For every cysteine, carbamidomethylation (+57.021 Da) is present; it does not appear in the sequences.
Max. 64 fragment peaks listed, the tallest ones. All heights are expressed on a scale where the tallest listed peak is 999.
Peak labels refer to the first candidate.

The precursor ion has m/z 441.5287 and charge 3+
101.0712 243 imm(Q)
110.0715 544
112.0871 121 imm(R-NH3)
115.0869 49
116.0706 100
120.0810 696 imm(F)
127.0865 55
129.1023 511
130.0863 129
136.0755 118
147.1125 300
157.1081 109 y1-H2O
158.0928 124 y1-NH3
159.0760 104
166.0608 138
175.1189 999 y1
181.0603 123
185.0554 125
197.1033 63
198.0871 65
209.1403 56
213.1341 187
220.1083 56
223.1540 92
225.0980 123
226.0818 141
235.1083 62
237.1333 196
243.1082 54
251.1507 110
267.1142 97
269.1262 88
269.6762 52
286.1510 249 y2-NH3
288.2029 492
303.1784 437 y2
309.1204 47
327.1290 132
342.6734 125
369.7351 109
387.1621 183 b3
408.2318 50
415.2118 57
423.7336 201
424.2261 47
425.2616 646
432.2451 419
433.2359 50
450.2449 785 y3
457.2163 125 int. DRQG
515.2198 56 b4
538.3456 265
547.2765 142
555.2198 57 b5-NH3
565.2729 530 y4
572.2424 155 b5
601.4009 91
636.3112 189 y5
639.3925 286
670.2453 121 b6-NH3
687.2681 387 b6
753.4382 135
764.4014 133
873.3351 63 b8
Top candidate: DDRQGDADFQR
P(correct): 0.99
Molecular formula: C52H79N19O22; Monoisotopic mass: 1321.5647 Da; Precursor mass error: -0.3 ppm; Bonds covered: 8 of 10; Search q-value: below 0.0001; Source protein: F-actin cross-linking protein (DPMN_090261, A0A9D4KXE1); Position in protein: 782-792; Organism: Dreissena polymorpha

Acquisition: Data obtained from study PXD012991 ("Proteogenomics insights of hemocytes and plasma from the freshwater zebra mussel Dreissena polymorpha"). Sample from Dreissena polymorpha. Protease used: trypsin. Data were collected on Q Exactive.